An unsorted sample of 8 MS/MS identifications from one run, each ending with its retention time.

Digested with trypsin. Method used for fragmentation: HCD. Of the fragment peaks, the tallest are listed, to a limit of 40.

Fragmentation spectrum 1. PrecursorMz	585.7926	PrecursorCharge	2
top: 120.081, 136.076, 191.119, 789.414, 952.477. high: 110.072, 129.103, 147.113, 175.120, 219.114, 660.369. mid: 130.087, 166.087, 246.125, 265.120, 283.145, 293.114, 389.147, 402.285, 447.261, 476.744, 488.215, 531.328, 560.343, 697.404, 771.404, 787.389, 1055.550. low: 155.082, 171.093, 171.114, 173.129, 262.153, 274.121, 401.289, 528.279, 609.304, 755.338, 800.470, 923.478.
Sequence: AFYEEEVKR 0.99
Fragment ions: immonium F = 120.08, immonium Y = 136.08, y1 = 175.12, a2 = 191.12, b2 = 219.11, int YE-CO = 265.12, int YE = 293.11, y3 = 402.29, y7++ = 476.74, y4 = 531.33, y5 = 660.37, y6-H2O = 771.40, y6 = 789.41, y7 = 952.48
RT (min): 18.6

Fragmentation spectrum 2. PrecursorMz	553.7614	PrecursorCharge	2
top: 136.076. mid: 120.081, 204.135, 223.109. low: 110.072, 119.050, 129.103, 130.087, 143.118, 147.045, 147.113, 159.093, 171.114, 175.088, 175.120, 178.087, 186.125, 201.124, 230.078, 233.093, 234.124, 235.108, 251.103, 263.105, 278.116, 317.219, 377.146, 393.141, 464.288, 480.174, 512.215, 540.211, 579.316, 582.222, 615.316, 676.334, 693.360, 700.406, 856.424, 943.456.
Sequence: YSYNDFLGK 0.99
Fragment ions: immonium F = 120.08, y1-H2O = 129.10, y1-NH3 = 130.09, immonium Y = 136.08, int LG-CO = 143.12, y1 = 147.11, int LG = 171.11, y2-H2O = 186.13, y2 = 204.14, a2 = 223.11, int ND = 230.08, b2-H2O = 233.09, int DF-CO = 235.11, b2 = 251.10, int DF = 263.11, int YN = 278.12, y3 = 317.22, int NDF = 377.15, int YND = 393.14, y4 = 464.29, int SYND = 480.17, int YNDF = 540.21, y5 = 579.32, y6-NH3 = 676.33, y6 = 693.36, y7 = 856.42, y8 = 943.46
RT (min): 42.5

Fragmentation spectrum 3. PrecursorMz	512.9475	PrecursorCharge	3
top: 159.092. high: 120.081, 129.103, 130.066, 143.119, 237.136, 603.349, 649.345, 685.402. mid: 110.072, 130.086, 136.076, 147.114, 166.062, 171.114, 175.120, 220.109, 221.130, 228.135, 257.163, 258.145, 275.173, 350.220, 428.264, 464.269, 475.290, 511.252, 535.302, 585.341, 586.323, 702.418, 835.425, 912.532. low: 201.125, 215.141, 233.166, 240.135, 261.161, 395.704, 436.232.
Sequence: VHINANWVQSIQK 0.99
Fragment ions: immonium H = 110.07, y1-H2O = 129.10, y1-NH3 = 130.09, y1 = 147.11, immonium W = 159.09, int SI = 201.13, int IN = 228.14, b2 = 237.14, y2-H2O = 257.16, y2-NH3 = 258.15, y2 = 275.17, b3 = 350.22, int HINA = 436.23, b4 = 464.27, y4 = 475.29, b5 = 535.30, y5-H2O = 585.34, y5-NH3 = 586.32, y5 = 603.35, b6 = 649.35, y6 = 702.42, b7 = 835.43
RT (min): 35.1

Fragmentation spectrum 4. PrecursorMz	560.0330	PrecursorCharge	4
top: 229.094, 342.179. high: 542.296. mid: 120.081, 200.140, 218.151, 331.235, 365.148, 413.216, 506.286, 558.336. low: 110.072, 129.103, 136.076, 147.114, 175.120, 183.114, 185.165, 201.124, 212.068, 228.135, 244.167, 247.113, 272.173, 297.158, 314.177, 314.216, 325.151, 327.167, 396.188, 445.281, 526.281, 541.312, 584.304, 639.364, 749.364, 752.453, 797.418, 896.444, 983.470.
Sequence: NLEQVVNMVLNSFQDPHPR 0.99
Fragment ions: immonium H = 110.07, immonium F = 120.08, y1 = 175.12, a2 = 200.14, b2 = 228.14, y2 = 272.17, y4 = 506.29, b5 = 584.30, b7 = 797.42, y7 = 896.44, y8 = 983.47
RT (min): 81.2

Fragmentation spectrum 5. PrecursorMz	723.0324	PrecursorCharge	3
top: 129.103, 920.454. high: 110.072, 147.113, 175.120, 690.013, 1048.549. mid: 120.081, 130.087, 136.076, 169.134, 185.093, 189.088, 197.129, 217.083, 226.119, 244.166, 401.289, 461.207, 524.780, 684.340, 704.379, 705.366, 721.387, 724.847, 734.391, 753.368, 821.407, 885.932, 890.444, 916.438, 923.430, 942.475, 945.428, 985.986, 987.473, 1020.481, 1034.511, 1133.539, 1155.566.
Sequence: VPSLEHNNEVKGESMDLIR 0.99
Fragment ions: immonium H = 110.07, a2 = 169.13, y1 = 175.12, int PS = 185.09, int ES-CO = 189.09, b2 = 197.13, int ES = 217.08, y3 = 401.29, y9++ = 524.78, y18+++ = 690.01, y6 = 734.39, y14++ = 821.41, y15++ = 885.93, y8 = 920.45, y16++ = 942.48, y17++ = 985.99, b9 = 1020.48, y18++ = 1034.51, y9 = 1048.55
RT (min): 32.6

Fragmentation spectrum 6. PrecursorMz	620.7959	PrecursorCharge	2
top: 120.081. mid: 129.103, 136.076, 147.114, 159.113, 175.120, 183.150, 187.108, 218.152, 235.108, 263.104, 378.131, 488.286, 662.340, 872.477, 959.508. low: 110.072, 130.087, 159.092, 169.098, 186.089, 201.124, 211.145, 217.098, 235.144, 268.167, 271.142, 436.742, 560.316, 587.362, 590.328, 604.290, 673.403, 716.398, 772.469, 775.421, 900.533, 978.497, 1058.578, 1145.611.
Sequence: FDDFEVGNVAK 0.99
Fragment ions: immonium F = 120.08, y1-H2O = 129.10, y1-NH3 = 130.09, y1 = 147.11, y2-NH3 = 201.12, y2 = 218.15, a2 = 235.11, b2 = 263.10, int VGN = 271.14, b3 = 378.13, y5 = 488.29, y7 = 716.40, y9 = 978.50
RT (min): 41.9

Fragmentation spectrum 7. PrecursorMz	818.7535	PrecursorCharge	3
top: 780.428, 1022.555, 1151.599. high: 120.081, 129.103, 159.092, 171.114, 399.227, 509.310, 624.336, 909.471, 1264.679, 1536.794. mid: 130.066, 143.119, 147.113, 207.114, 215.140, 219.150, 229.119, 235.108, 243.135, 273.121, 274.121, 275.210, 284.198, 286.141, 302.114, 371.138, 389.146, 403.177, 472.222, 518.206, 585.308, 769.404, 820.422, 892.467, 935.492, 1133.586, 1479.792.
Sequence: LGIDWSFVGSQLELEGVDSFKK 0.99
Fragment ions: immonium F = 120.08, y1-H2O = 129.10, a2 = 143.12, y1 = 147.11, immonium W = 159.09, b2 = 171.11, int SF-CO = 207.11, int LE-CO = 215.14, int ID = 229.12, int SF = 235.11, int LE = 243.14, int GSQ = 273.12, int WS = 274.12, y2 = 275.21, b3 = 284.20, int GID = 286.14, int DW = 302.11, int DWS-H2O = 371.14, int DWS = 389.15, b4 = 399.23, int GIDW = 472.22, y4 = 509.31, b5 = 585.31, y5 = 624.34, y7 = 780.43, y8 = 909.47, y17++ = 935.49, y9 = 1022.56, y10-H2O = 1133.59, y10 = 1151.60, y11 = 1264.68, y13 = 1479.79, y14 = 1536.79
RT (min): 76.2

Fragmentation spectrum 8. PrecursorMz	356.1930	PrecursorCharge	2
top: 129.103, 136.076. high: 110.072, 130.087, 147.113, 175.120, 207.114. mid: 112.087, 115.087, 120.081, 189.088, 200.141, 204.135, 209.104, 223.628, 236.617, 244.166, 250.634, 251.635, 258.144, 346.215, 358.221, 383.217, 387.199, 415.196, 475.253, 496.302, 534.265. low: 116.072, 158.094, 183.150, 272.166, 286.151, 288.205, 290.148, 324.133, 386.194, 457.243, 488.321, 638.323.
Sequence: HADLAGK 0.85
Fragment ions: immonium H = 110.07, y1-H2O = 129.10, y1-NH3 = 130.09, y1 = 147.11, y2 = 204.14, b2 = 209.10, y3-NH3 = 258.14, b3 = 324.13
RT (min): 9.1